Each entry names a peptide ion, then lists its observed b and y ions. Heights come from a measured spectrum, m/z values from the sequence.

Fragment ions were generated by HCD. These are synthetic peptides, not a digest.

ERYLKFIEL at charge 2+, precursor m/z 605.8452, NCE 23
Masse 261.145, Int. 14 = y(2)+
Masse 475.777, Int. 43 = b(7)++
Masse 540.298, Int. 100 = b(8)++
Masse 541.324, Int. 29 = y(8)++
Masse 562.298, Int. 29 = b(4)+
Masse 690.393, Int. 43 = b(5)+
Masse 837.462, Int. 29 = b(6)+
Masse 950.546, Int. 71 = b(7)+

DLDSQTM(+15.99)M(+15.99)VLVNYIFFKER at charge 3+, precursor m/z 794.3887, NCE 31
Masse 175.119, Int. 23 = y(1)+
Masse 229.118, Int. 97 = b(2)+
Masse 304.162, Int. 18 = y(2)+
Masse 344.145, Int. 60 = b(3)+
Masse 363.700, Int. 9 = y(5)++
Masse 420.242, Int. 11 = y(6)++
Masse 431.177, Int. 21 = b(4)+
Masse 432.257, Int. 23 = y(3)+
Masse 501.774, Int. 10 = y(7)++
Masse 558.795, Int. 19 = y(8)++
Masse 579.325, Int. 40 = y(4)+
Masse 608.330, Int. 15 = y(9)++
Masse 660.284, Int. 6 = b(6)+
Masse 664.872, Int. 21 = y(10)++
Masse 714.406, Int. 12 = y(11)++
Masse 726.393, Int. 100 = y(5)+
Masse 787.924, Int. 17 = y(12)++
Masse 807.319, Int. 5 = b(7)+
Masse 839.477, Int. 49 = y(6)+
Masse 861.441, Int. 22 = y(13)++
Masse 911.965, Int. 39 = y(14)++
Masse 954.354, Int. 4 = b(8)+
Masse 975.994, Int. 7 = y(15)++
Masse 1002.541, Int. 28 = y(7)+
Masse 1019.510, Int. 14 = y(16)++
Masse 1053.423, Int. 7 = b(9)+
Masse 1077.024, Int. 18 = y(17)++
Masse 1116.584, Int. 77 = y(8)+
Masse 1215.652, Int. 53 = y(9)+
Masse 1328.736, Int. 41 = y(10)+
Masse 1427.805, Int. 11 = y(11)+
Masse 1574.840, Int. 4 = y(12)+

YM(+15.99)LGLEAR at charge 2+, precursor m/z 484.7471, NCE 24
Masse 175.119, Int. 2 = y(1)+
Masse 246.156, Int. 8 = y(2)+
Masse 311.106, Int. 42 = b(2)+
Masse 375.199, Int. 6 = y(3)+
Masse 403.215, Int. 9 = y(7)++
Masse 424.190, Int. 12 = b(3)+
Masse 481.212, Int. 2 = b(4)+
Masse 488.283, Int. 6 = y(4)+
Masse 545.304, Int. 44 = y(5)+
Masse 594.296, Int. 2 = b(5)+
Masse 658.388, Int. 100 = y(6)+
Masse 723.338, Int. 2 = b(6)+
Masse 805.424, Int. 10 = y(7)+

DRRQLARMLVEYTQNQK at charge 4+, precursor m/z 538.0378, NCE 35
Masse 147.113, Int. 100 = y(1)+
Masse 195.111, Int. 8 = y(3)++
Masse 214.622, Int. 11 = b(3)++
Masse 272.135, Int. 4 = b(2)+
Masse 275.171, Int. 9 = y(2)+
Masse 278.651, Int. 4 = b(4)++
Masse 299.511, Int. 8 = b(7)+++
Masse 343.191, Int. 2 = b(8)+++
Masse 380.885, Int. 3 = b(9)+++
Masse 389.214, Int. 12 = y(3)+
Masse 413.908, Int. 5 = b(10)+++
Masse 428.236, Int. 3 = b(3)+
Masse 448.762, Int. 3 = b(7)++
Masse 456.922, Int. 66 = b(11)+++
Masse 511.277, Int. 44 = b(12)+++
Masse 514.283, Int. 2 = b(8)++
Masse 517.273, Int. 8 = y(4)+
Masse 544.959, Int. 42 = b(13)+++
Masse 587.646, Int. 23 = b(14)+++
Masse 618.321, Int. 11 = y(5)+
Masse 625.660, Int. 20 = b(15)+++
Masse 626.672, Int. 8 = y(15)+++
Masse 684.880, Int. 19 = b(11)++
Masse 766.412, Int. 8 = b(12)++
Masse 781.384, Int. 5 = y(6)+
Masse 816.936, Int. 4 = b(13)++
Masse 880.965, Int. 5 = b(14)++